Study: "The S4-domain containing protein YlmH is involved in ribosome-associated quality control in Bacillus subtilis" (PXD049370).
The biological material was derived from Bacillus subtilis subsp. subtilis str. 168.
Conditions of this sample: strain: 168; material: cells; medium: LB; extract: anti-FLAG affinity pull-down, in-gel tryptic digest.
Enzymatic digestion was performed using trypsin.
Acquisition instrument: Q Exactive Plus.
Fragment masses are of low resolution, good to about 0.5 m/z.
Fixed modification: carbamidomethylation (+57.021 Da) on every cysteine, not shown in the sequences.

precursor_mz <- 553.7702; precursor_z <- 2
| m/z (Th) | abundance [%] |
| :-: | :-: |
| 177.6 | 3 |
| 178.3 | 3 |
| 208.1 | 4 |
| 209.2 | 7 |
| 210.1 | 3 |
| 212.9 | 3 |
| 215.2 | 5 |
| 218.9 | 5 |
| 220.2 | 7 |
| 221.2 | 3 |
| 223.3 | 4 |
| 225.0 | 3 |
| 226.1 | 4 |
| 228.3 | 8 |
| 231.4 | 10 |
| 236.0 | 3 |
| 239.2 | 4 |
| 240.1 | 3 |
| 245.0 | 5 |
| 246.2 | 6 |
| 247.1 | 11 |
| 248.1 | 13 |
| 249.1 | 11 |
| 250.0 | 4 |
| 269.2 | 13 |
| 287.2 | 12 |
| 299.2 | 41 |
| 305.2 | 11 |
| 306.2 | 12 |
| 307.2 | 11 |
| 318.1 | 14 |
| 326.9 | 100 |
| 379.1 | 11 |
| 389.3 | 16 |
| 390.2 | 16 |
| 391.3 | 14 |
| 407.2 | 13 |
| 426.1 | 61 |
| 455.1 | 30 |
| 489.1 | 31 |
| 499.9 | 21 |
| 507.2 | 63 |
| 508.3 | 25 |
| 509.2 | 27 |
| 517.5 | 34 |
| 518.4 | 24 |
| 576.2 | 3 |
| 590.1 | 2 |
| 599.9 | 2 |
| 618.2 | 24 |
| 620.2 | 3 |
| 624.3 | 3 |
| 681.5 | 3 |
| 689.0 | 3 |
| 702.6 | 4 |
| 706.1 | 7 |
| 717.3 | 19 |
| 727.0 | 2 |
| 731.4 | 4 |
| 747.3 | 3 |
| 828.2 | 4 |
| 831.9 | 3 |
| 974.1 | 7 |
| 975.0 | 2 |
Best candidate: [Gln->pyro-Glu]-QYTLEVDQK (prob. 80%)
Neutral mass: 1105.526 Da
Peak assignments:
247.1,a2
390.2,y3
489.1,y4 or b4
618.2,y5 or b5
717.3,b6
731.4,y6